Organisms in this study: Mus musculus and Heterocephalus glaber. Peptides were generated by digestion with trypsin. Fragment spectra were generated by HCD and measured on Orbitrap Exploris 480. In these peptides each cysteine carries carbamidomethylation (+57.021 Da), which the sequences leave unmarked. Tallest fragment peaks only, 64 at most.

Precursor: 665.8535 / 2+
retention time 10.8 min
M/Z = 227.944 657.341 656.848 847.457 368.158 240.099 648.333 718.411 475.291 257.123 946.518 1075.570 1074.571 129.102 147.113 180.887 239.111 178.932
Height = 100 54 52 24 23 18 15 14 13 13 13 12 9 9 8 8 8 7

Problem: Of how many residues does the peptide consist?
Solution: Its length is 11 residues.

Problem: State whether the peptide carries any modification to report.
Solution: None to report.

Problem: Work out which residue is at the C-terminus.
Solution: Lysine, symbol K.

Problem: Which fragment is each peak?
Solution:
147.113 → y1
475.291 → y4
718.411 → y6
847.457 → y7
946.518 → y8
1074.571 → y9
257.123 → b2
129.102 → y1-H2O
239.111 → b2-H2O
240.099 → b2-NH3
368.158 → b3-NH3
656.848 → precursor-H2O++
657.341 → precursor-NH3++
1075.570 → y9 iso1

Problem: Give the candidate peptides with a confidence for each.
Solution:
1. QQQVEKDSQIK	0.99

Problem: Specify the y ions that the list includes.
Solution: y1, y4, y6, y7, y8 and y9.